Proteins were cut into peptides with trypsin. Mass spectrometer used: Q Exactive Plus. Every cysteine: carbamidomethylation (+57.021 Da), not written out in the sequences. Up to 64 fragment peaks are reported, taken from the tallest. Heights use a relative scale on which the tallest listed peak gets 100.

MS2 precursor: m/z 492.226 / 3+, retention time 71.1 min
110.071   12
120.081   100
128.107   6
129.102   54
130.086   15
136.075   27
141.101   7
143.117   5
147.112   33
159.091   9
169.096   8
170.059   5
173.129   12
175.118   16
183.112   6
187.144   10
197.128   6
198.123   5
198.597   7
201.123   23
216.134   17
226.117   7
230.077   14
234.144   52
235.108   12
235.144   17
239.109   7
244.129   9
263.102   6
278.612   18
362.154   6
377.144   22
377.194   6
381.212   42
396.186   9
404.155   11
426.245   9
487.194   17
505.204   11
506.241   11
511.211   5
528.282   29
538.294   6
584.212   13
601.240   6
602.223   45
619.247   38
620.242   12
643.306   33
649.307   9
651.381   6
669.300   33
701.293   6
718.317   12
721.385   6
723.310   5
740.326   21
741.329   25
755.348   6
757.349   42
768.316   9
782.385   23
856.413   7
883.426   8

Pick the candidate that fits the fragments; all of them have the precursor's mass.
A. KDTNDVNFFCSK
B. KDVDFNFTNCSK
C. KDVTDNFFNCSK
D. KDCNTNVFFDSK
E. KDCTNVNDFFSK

Candidate E. The b and y ions that match come to 3 for A, 3 for B, 3 for C, 7 for D and 12 for E.

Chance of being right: 0.99
What each peak is: imm. F 120.081, y1-H2O 129.102, y1-NH3 130.086, y1 147.112, a2 216.134, b2-H2O 226.117, internal ND 230.077, y2 234.144, internal FS 235.108, b2 244.129, internal DF 263.102, internal NDF 377.144, y3 381.212, b3 404.155, b4-H2O 487.194, b4 505.204, y4 528.282, b5-H2O 601.240, b5-NH3 602.223, b5 619.247, y5 643.306, b6-NH3 701.293, b6 718.317, y6-NH3 740.326, y6 757.349, y7 856.413